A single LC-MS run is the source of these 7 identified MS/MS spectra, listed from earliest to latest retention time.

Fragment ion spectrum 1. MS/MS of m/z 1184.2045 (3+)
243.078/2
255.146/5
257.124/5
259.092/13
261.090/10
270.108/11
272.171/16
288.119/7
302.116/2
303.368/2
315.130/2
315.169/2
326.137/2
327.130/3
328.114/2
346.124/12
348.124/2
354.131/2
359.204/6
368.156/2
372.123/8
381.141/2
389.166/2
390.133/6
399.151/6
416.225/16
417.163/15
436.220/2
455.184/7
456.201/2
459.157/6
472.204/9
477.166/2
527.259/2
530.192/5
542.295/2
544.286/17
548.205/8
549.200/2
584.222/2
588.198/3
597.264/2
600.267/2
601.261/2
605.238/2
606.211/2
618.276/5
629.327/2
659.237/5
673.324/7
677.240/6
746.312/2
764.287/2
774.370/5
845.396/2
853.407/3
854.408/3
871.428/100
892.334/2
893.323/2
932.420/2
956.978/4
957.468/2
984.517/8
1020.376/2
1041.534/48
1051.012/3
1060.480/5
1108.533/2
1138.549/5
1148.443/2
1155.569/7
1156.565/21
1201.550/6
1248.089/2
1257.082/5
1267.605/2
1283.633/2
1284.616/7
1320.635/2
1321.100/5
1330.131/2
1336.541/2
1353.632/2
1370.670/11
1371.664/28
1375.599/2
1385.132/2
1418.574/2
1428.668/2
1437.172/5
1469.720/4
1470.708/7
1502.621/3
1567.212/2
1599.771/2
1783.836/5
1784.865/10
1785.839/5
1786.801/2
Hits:
1. ASEEMESQQQWDTSKGEQVSQN(+0.98)GLPTEQGSPR as its M+1 isotope - 90%
PTMs: deamidation on N22
Formula: C144H225N43O60S
Share of listed intensity explained: 80%
Backbone bonds with an ion: 25 of 31
From protein: Spectrin beta chain (SPTBN1, A0ABI7VQT8)
Neutral mass: 3549.592 Da (M+1 peak)
Peak assignments:
m/z 272.171: y2
m/z 359.204: y3
m/z 416.225: y4
m/z 544.286: y5
m/z 673.324: y6
m/z 774.370: y7
m/z 871.428: y8
m/z 436.220: y8 2+
m/z 984.517: y9
m/z 1041.534: y10
m/z 1156.565: y11
m/z 1284.616: y12
m/z 1371.664: y13
m/z 1470.708: y14
m/z 1784.865: y17
m/z 956.978: y18 2+
m/z 1051.012: y20 2+
m/z 1108.533: y21 2+
m/z 1201.550: y22 2+
m/z 1437.172: y26 2+
m/z 1567.212: y28 2+
m/z 288.119: b3
m/z 417.163: b4
m/z 548.205: b5
m/z 677.240: b6
m/z 764.287: b7
m/z 892.334: b8
m/z 1020.376: b9
m/z 1148.443: b10
m/z 255.146: y2-NH3
m/z 527.259: y5-NH3
m/z 853.407: y8-H2O
m/z 854.408: y8-NH3
m/z 1138.549: y11-H2O
m/z 1267.605: y12-NH3
m/z 1353.632: y13-H2O
m/z 1257.082: y23-NH3 2+
m/z 1320.635: y24-H2O 2+
m/z 1321.100: y24-NH3 2+
m/z 1385.132: y25-NH3 2+
m/z 1428.668: y26-NH3 2+
m/z 270.108: b3-H2O
m/z 399.151: b4-H2O
m/z 530.192: b5-H2O
m/z 659.237: b6-H2O
m/z 389.166: a4
m/z 243.078: int(EM-H2O)
m/z 257.124: int(QQ)
m/z 259.092: int(EE)
m/z 261.090: int(EM)
m/z 302.116: int(WD)
m/z 315.130: int(GEQ)
m/z 315.169: int(KGE)
m/z 328.114: int(SEE-H2O)
m/z 346.124: int(SEE)
m/z 348.124: int(MES)
m/z 372.123: int(EEM-H2O)
m/z 390.133: int(EEM)
m/z 477.166: int(SEEM)
m/z 600.267: int(PTEQGS)

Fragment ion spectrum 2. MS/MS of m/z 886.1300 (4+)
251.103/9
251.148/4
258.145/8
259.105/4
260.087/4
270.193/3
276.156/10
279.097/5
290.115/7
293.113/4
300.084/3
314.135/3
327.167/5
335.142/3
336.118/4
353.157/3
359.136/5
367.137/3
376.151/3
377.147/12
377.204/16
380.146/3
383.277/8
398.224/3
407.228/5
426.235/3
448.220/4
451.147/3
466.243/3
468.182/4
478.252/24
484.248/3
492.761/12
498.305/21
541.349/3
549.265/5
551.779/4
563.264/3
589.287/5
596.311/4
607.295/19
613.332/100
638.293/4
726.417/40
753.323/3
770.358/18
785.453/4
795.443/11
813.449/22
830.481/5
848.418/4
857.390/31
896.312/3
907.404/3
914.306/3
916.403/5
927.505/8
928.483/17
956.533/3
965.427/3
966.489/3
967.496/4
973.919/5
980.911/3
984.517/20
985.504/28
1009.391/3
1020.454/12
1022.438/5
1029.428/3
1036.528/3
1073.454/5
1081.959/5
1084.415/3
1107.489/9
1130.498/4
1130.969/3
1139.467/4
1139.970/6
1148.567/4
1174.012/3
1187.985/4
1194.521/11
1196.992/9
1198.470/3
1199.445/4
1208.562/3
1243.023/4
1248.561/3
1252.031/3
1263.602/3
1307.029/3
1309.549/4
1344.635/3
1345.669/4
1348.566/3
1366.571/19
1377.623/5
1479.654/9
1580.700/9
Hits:
1. RLLDDISN(+0.98)GYDDSEDGGHTLGDSSYSYETTEK as its M+1 isotope - 85%
PTMs: deamidation on N8
Formula: C147H218N38O64
Share of listed intensity explained: 74%
Backbone bonds with an ion: 26 of 31
From protein: Microtubule associated protein 1B (MAP1B, A0ABI7Y8G7)
Neutral mass: 3540.491 Da (M+1 peak)
Peak assignments:
m/z 276.156: y2
m/z 377.204: y3
m/z 478.252: y4
m/z 607.295: y5
m/z 770.358: y6
m/z 857.390: y7
m/z 1020.454: y8
m/z 1107.489: y9
m/z 1194.521: y10
m/z 1309.549: y11
m/z 1366.571: y12
m/z 1479.654: y13
m/z 1580.700: y14
m/z 916.403: y17 2+
m/z 973.919: y18 2+
m/z 1081.959: y20 2+
m/z 1139.467: y21 2+
m/z 1196.992: y22 2+
m/z 1307.029: y24 2+
m/z 270.193: b2
m/z 383.277: b3
m/z 498.305: b4
m/z 613.332: b5
m/z 726.417: b6
m/z 813.449: b7
m/z 407.228: b7 2+
m/z 928.483: b8
m/z 985.504: b9
m/z 1148.567: b10
m/z 980.911: b18 2+
m/z 1174.012: b22 2+
m/z 258.145: y2-H2O
m/z 589.287: y5-H2O
m/z 1348.566: y12-H2O
m/z 907.404: y17-H2O 2+
m/z 1029.428: y19-H2O 2+
m/z 1187.985: y22-H2O 2+
m/z 596.311: b5-NH3
m/z 795.443: b7-H2O
m/z 398.224: b7-H2O 2+
m/z 967.496: b9-H2O
m/z 484.248: b9-H2O 2+
m/z 1022.438: b19-H2O 2+
m/z 1252.031: b24-H2O 2+
m/z 785.453: a7
m/z 251.103: int(SY)
m/z 260.087: int(SN(+0.98)G)
m/z 279.097: int(YD)
m/z 293.113: int(YE)
m/z 336.118: int(N(+0.98)GY)
m/z 353.157: int(GGHT)
m/z 367.137: int(DGGH)
m/z 380.146: int(SYE)
m/z 451.147: int(N(+0.98)GYD)
m/z 1139.970: y21 2+ 13C

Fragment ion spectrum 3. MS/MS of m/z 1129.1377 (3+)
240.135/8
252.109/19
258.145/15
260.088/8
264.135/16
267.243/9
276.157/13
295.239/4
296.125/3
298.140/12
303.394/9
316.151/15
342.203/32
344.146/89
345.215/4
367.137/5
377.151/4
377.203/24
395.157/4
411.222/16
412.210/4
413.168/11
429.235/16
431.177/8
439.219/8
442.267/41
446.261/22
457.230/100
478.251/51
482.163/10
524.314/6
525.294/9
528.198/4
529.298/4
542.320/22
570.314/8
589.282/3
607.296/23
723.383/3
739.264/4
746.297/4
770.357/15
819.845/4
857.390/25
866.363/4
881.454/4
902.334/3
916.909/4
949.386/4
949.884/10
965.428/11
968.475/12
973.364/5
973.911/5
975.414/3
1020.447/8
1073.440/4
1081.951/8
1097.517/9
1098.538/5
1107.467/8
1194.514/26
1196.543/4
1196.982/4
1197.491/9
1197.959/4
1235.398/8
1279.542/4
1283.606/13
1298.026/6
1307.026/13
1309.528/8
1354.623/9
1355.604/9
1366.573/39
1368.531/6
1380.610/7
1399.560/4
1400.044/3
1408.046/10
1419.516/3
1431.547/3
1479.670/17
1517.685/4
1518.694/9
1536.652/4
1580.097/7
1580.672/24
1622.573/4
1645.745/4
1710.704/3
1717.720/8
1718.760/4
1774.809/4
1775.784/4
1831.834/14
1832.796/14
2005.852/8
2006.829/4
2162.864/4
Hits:
1. LLDDISN(+0.98)GYDDSEDGGHTLGDSSYSYETTEK as its M+1 isotope - 90%
PTMs: deamidation on N7
Formula: C141H206N34O63
Share of listed intensity explained: 63%
Backbone bonds with an ion: 22 of 30
From protein: Microtubule associated protein 1B (MAP1B, A0ABI7Y8G7)
Neutral mass: 3384.391 Da (M+1 peak)
Peak assignments:
m/z 276.157: y2
m/z 377.203: y3
m/z 478.251: y4
m/z 607.296: y5
m/z 770.357: y6
m/z 857.390: y7
m/z 1020.447: y8
m/z 1194.514: y10
m/z 1366.573: y12
m/z 1479.670: y13
m/z 1580.672: y14
m/z 1774.809: y16
m/z 1831.834: y17
m/z 973.911: y18 2+
m/z 2162.864: y20
m/z 1081.951: y20 2+
m/z 1196.982: y22 2+
m/z 1307.026: y24 2+
m/z 1408.046: y26 2+
m/z 342.203: b3
m/z 457.230: b4
m/z 570.314: b5
m/z 1107.467: b10
m/z 1309.528: b12
m/z 258.145: y2-H2O
m/z 589.282: y5-H2O
m/z 1073.440: y20-NH3 2+
m/z 1298.026: y24-H2O 2+
m/z 1399.560: y26-NH3 2+
m/z 439.219: b4-H2O
m/z 975.414: b9-NH3
m/z 429.235: a4
m/z 542.320: a5
m/z 252.109: int(GGH)
m/z 260.088: int(SN(+0.98)G)
m/z 298.140: int(DIS-H2O)
m/z 316.151: int(DIS)
m/z 344.146: int(LDD)
m/z 367.137: int(DGGH)
m/z 431.177: int(DDIS)
m/z 1197.491: y22 2+ 13C

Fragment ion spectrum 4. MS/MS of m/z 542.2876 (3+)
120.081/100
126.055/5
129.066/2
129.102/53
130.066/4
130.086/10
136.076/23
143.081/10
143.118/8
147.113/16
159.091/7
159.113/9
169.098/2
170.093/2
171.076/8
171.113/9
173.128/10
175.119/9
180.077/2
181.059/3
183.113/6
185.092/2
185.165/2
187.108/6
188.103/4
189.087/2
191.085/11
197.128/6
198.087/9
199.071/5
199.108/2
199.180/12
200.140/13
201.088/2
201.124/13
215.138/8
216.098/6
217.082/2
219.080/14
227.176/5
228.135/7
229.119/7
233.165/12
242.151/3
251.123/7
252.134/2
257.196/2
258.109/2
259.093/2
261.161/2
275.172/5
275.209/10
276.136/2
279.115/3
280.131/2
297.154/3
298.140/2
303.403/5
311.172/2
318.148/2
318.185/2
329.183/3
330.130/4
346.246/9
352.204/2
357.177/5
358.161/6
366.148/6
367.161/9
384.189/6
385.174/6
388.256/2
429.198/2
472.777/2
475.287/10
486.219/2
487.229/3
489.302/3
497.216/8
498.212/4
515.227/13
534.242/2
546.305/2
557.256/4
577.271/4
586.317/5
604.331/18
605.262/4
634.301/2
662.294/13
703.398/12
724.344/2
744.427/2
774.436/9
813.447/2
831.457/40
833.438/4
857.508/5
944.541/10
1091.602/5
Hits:
1. QSVSMFLGAVEEAKK as its M+1 isotope - 99%
PTMs: none
Formula: C71H118N18O23S
Share of listed intensity explained: 72%
Backbone bonds with an ion: 11 of 14
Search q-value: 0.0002
From protein: aldehyde dehydrogenase (NAD(+)) (ALDH7A1, A0ABI7ZYH5)
Neutral mass: 1623.841 Da (M+1 peak)
Peak assignments:
m/z 147.113: y1
m/z 275.209: y2
m/z 346.246: y3
m/z 475.287: y4
m/z 604.331: y5
m/z 703.398: y6
m/z 352.204: y6 2+
m/z 774.436: y7
m/z 831.457: y8
m/z 944.541: y9
m/z 472.777: y9 2+
m/z 1091.602: y10
m/z 546.305: y10 2+
m/z 216.098: b2
m/z 129.102: y1-H2O
m/z 130.086: y1-NH3
m/z 257.196: y2-H2O
m/z 586.317: y5-H2O
m/z 813.447: y8-H2O
m/z 198.087: b2-H2O
m/z 199.071: b2-NH3
m/z 297.154: b3-H2O
m/z 298.140: b3-NH3
m/z 384.189: b4-H2O
m/z 385.174: b4-NH3
m/z 515.227: b5-H2O
m/z 662.294: b6-H2O
m/z 188.103: a2
m/z 129.066: int(GA)
m/z 143.118: int(LG-CO)
m/z 159.113: int(SV-CO)
m/z 169.098: int(SV-H2O)
m/z 171.113: int(LG)
m/z 187.108: int(SV)
m/z 191.085: int(SM-CO)
m/z 200.140: int(AK)
m/z 201.088: int(EA)
m/z 201.124: int(VE-CO)
m/z 219.080: int(SM)
m/z 228.135: int(GAV)
m/z 229.119: int(VE)
m/z 233.165: int(FL-CO)
m/z 242.151: int(LGA)
m/z 251.123: int(MF-CO)
m/z 259.093: int(EE)
m/z 261.161: int(FL)
m/z 279.115: int(MF)
m/z 311.172: int(EAK-H2O)
m/z 318.148: int(VSM)
m/z 329.183: int(EAK)
m/z 330.130: int(EEA)
m/z 357.177: int(GAVE)
m/z 358.161: int(VEE)
m/z 366.148: int(SMF)
m/z 429.198: int(AVEE)
m/z 120.081: imm(F)

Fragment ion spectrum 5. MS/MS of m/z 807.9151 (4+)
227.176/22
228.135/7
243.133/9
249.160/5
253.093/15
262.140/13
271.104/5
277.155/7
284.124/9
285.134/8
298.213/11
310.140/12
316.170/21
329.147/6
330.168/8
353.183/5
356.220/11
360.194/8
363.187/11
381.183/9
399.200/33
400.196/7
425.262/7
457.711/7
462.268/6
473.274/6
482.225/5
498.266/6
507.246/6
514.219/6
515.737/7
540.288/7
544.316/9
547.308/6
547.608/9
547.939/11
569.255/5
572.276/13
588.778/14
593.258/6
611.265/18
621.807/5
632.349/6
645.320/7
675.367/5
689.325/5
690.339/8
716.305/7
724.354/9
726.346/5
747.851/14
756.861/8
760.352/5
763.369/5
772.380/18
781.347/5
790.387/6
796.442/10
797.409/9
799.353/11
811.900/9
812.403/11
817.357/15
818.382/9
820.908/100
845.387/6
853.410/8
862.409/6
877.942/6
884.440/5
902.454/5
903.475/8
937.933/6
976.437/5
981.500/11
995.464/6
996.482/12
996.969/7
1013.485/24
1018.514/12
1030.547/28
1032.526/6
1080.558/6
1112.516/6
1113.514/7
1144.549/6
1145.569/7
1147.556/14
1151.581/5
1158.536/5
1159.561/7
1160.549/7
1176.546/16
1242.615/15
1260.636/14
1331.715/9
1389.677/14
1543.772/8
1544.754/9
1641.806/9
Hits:
1. TVEEGAETPVYLALLPPDATEPHGQLVHDK as its M+2 isotope - 90%
PTMs: none
Formula: C144H224N36O48
Share of listed intensity explained: 48%
Backbone bonds with an ion: 13 of 29
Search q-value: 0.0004
From protein: Carbonyl reductase (NADPH) (CBR3, A0ABI8AHP1)
Neutral mass: 3227.631 Da (M+2 peak)
Peak assignments:
m/z 262.140: y2
m/z 399.200: y3
m/z 498.266: y4
m/z 796.442: y7
m/z 1030.547: y9
m/z 1260.636: y11
m/z 1543.772: y14
m/z 772.380: y14 2+
m/z 820.908: y15 2+
m/z 547.608: y15 3+
m/z 330.168: b3
m/z 716.305: b7
m/z 817.357: b8
m/z 1013.485: b10
m/z 1176.546: b11
m/z 381.183: y3-H2O
m/z 1242.615: y11-H2O
m/z 621.807: y11-H2O 2+
m/z 763.369: y14-H2O 2+
m/z 811.900: y15-H2O 2+
m/z 812.403: y15-NH3 2+
m/z 569.255: b6-H2O
m/z 799.353: b8-H2O
m/z 995.464: b10-H2O
m/z 1158.536: b11-H2O
m/z 284.124: int(PDA)
m/z 298.213: int(LAL)
m/z 310.140: int(PPD)
m/z 360.194: int(PVY)
m/z 473.274: int(PVYL)
m/z 482.225: int(PPDAT)
m/z 514.219: int(PDATE)
m/z 544.316: int(PVYLA)
m/z 611.265: int(PPDATE)
m/z 632.349: int(PHGQLV)
m/z 547.939: y15 3+ 13C

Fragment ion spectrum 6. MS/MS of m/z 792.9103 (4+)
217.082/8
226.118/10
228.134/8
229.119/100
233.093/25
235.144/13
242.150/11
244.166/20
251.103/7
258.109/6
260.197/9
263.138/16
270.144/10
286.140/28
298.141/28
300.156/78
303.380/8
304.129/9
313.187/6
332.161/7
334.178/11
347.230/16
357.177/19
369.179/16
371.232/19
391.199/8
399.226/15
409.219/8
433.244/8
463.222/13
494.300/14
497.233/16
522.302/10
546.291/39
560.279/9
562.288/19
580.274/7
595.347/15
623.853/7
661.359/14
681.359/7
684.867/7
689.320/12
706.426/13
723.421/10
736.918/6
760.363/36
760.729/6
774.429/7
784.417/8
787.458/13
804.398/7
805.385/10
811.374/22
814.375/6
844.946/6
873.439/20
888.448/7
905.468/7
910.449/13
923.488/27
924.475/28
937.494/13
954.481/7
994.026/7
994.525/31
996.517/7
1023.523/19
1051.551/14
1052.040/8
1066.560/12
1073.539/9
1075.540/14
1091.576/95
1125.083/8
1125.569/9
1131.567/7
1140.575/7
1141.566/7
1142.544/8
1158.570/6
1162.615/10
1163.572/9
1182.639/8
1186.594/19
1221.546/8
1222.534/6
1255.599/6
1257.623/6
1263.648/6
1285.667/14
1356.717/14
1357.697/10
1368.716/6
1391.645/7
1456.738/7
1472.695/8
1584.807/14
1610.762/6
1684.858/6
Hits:
1. VEAVYVLGTHLWTDVYSAAPAEAQTFSLK as its M+2 isotope - 99%
PTMs: none
Formula: C147H220N34O44
Share of listed intensity explained: 47%
Backbone bonds with an ion: 17 of 28
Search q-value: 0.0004
From protein: Protein-arginine deiminase (PADI2, A0ABI8AK59)
Neutral mass: 3167.612 Da (M+2 peak)
Peak assignments:
m/z 260.197: y2
m/z 347.230: y3
m/z 494.300: y4
m/z 595.347: y5
m/z 923.488: y8
m/z 994.525: y9
m/z 1091.576: y10
m/z 546.291: y10 2+
m/z 1162.615: y11
m/z 229.119: b2
m/z 300.156: b3
m/z 399.226: b4
m/z 562.288: b5
m/z 661.359: b6
m/z 774.429: b7
m/z 1182.639: b11
m/z 1368.716: b12
m/z 684.867: b12 2+
m/z 1584.807: b14
m/z 905.468: y8-H2O
m/z 1051.551: b10-H2O
m/z 371.232: a4
m/z 298.141: int(PAE)
m/z 334.178: int(AVY)
m/z 369.179: int(APAE)
m/z 409.219: int(LGTH)
m/z 433.244: int(AVYV)
m/z 463.222: int(EAVY)
m/z 497.233: int(PAEAQ)

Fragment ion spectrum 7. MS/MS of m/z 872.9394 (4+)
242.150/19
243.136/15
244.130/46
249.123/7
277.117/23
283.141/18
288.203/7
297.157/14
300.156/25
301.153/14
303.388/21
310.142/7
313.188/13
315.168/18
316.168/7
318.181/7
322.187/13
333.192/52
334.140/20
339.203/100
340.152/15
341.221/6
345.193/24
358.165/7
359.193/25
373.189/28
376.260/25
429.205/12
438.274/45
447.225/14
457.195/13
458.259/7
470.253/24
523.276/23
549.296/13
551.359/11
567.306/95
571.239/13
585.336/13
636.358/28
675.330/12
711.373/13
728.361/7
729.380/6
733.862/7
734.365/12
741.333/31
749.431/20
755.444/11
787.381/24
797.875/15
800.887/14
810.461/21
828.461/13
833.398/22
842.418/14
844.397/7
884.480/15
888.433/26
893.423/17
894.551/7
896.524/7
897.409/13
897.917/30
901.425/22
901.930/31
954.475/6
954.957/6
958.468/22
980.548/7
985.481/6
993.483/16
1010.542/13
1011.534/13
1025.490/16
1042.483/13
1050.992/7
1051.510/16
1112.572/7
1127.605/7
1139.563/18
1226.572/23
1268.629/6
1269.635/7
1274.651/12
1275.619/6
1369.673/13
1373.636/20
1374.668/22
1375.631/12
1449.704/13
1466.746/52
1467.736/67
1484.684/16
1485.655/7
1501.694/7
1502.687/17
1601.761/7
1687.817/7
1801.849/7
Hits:
1. AATFPLQVLGFEIDALNSVQFSNHTGYPHWK as its M+1 isotope - 85%
PTMs: none
Formula: C163H235N41O45
Share of listed intensity explained: 50%
Backbone bonds with an ion: 18 of 30
From protein: Pyridoxal kinase (PDXK, A0ABI7XNQ4)
Neutral mass: 3487.728 Da (M+1 peak)
Peak assignments:
m/z 333.192: y2
m/z 470.253: y3
m/z 567.306: y4
m/z 787.381: y6
m/z 888.433: y7
m/z 1025.490: y8
m/z 1226.572: y10
m/z 1373.636: y11
m/z 1501.694: y12
m/z 800.887: y13 2+
m/z 1687.817: y14
m/z 844.397: y14 2+
m/z 1801.849: y15
m/z 901.425: y15 2+
m/z 993.483: y17 2+
m/z 1050.992: y18 2+
m/z 1139.563: y30 3+
m/z 244.130: b3
m/z 729.380: b7
m/z 828.461: b8
m/z 316.168: y2-NH3
m/z 549.296: y4-H2O
m/z 1484.684: y12-NH3
m/z 1042.483: y18-NH3 2+
m/z 373.189: b4-H2O
m/z 711.373: b7-H2O
m/z 810.461: b8-H2O
m/z 980.548: b10-H2O
m/z 1127.605: b11-H2O
m/z 283.141: int(NSV-H2O)
m/z 297.157: int(LNS-H2O)
m/z 300.156: int(IDA)
m/z 301.153: int(NSV)
m/z 315.168: int(LNS)
m/z 318.181: int(LGF)
m/z 334.140: int(GFE)
m/z 339.203: int(PLQ)
m/z 341.221: int(LQV)
m/z 438.274: int(PLQV)
m/z 447.225: int(LGFE)
m/z 901.930: y15 2+ 13C
m/z 1502.687: y12 13C

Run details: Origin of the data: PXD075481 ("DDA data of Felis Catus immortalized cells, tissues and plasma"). The sample is from Felis catus. Sample conditions: material: brain tissue; health: healthy. For digestion, trypsin was used. How were the spectra acquired? On Q Exactive HF, using HCD.